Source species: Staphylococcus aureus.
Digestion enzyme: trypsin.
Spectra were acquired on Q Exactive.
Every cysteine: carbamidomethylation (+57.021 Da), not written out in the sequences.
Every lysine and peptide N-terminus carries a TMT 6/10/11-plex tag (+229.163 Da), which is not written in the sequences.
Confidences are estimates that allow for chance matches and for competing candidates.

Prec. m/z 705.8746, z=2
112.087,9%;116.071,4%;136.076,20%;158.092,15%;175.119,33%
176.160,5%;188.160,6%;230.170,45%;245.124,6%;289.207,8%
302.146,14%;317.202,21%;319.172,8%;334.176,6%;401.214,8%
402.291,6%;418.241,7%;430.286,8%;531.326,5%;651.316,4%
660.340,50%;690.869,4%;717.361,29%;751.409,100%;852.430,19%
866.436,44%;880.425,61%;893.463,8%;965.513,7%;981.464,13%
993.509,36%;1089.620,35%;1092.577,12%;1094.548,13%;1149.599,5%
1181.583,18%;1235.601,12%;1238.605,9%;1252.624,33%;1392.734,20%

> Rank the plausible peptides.
SLDDGYLVGSR, probability 0.99

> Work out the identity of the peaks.
175.119 -> y1 | 319.172 -> y3 | 418.241 -> y4 | 531.326 -> y5 | 751.409 -> y7 | 866.436 -> y8 | 981.464 -> y9 | 1094.548 -> y10 | 317.202 -> b1 | 430.286 -> b2 | 660.340 -> b4 | 717.361 -> b5 | 880.425 -> b6 | 993.509 -> b7 | 1092.577 -> b8 | 1149.599 -> b9 | 158.092 -> y1-NH3 | 245.124 -> y2-NH3 | 302.146 -> y3-NH3 | 401.214 -> y4-NH3 | 289.207 -> a1 | 402.291 -> a2 | 852.430 -> a6 | 965.513 -> a7 | 334.176 -> internal-GYL | 112.087 -> imm. R-NH3 | 136.076 -> imm. Y | 230.170 -> cleaved tag